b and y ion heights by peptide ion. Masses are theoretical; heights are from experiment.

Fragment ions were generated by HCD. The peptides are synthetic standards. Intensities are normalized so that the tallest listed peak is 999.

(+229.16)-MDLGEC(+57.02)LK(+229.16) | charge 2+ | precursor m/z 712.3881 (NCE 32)
361.211/240 "b1"
376.276/549 "y1"
476.238/999 "b2"
489.360/130 "y2"
589.322/240 "b3"
646.343/110 "b4"
649.390/300 "y3"
775.386/260 "b5"
778.433/100 "y4"
835.455/410 "y5"
935.416/180 "b6"
948.539/679 "y6"
1048.500/180 "b7"
1063.566/350 "y7"

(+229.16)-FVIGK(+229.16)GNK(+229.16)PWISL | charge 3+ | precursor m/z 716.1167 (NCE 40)
132.102/40 "y1"
219.134/110 "y2"
332.218/20 "y3"
377.239/999 "b1"
476.307/809 "b2"
502.339/410 "b5 2+"
530.850/50 "b6 2+"
587.871/200 "b7 2+"
589.391/410 "b3"
615.350/90 "y5"
646.413/120 "b4"
750.969/40 "y9 2+"
766.500/120 "b8 2+"
779.479/170 "y10 2+"
836.022/100 "y11 2+"
885.556/100 "y12 2+"
908.066/40 "b10 2+"
972.608/100 "y6"
1003.670/50 "b5"
1086.651/20 "y7"
1143.672/80 "y8"
1174.735/90 "b7"
1557.952/30 "y10"

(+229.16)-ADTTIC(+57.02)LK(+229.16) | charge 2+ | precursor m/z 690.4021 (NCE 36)
301.207/300 "b1"
376.276/649 "y1"
416.234/999 "b2"
489.360/280 "y2"
517.282/220 "b3"
618.330/579 "b4"
649.390/769 "y3"
731.414/500 "b5"
762.474/260 "y4"
863.522/230 "y5"
891.444/410 "b6"
964.570/519 "y6"
1004.528/230 "b7"
1079.597/270 "y7"

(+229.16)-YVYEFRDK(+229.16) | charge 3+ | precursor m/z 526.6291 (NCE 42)
324.206/50 "y3 2+"
376.276/599 "y1"
393.234/729 "b1"
397.740/829 "y4 2+"
462.261/20 "y5 2+"
491.303/609 "y2"
492.302/999 "b2"
543.793/80 "y6 2+"
544.292/100 "b6 2+"
593.327/160 "y7 2+"
601.806/60 "b7 2+"
655.365/500 "b3"
784.408/480 "b4"
794.472/30 "y4"
931.476/80 "b5"
1086.578/60 "y6"
1087.577/30 "b6"
1185.646/30 "y7"

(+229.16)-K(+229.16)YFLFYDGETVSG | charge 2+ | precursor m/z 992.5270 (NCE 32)
163.071/70 "y2"
262.140/30 "y3"
363.187/10 "y4"
587.428/120 "b1"
660.891/210 "b6 2+"
718.405/999 "b7 2+"
746.916/280 "b8 2+"
750.491/60 "b2"
811.437/789 "b9 2+"
861.961/430 "b10 2+"
897.560/90 "b3"
911.495/50 "b11 2+"
955.011/30 "b12 2+"
1010.644/110 "b4"
1157.712/90 "b5"
1320.776/30 "b6"
1435.803/40 "b7"
1492.824/10 "b8"
1621.867/20 "b9"

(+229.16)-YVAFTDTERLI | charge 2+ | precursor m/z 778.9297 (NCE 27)
245.186/60 "y2"
393.234/460 "b1"
401.287/200 "y3"
492.302/350 "b2"
530.330/30 "y4"
563.339/230 "b3"
631.377/999 "y5"
656.840/440 "b9 2+"
710.407/190 "b4"
713.382/290 "b10 2+"
746.404/90 "y6"
811.455/120 "b5"
847.452/70 "y7"
926.482/719 "b6"
994.520/110 "y8"
1065.557/260 "y9"
1156.572/110 "b8"
1164.626/220 "y10"

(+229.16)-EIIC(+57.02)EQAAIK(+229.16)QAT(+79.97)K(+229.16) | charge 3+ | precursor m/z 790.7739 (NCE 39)
359.213/999 "b1"
376.276/859 "y1"
472.297/659 "b2"
585.381/589 "b3"
745.412/210 "b4"
807.968/230 "b10 2+"
871.997/170 "b11 2+"
874.454/240 "b5"
1002.513/250 "b6"
1073.550/250 "b7"
1144.587/250 "b8"
1257.671/110 "b9"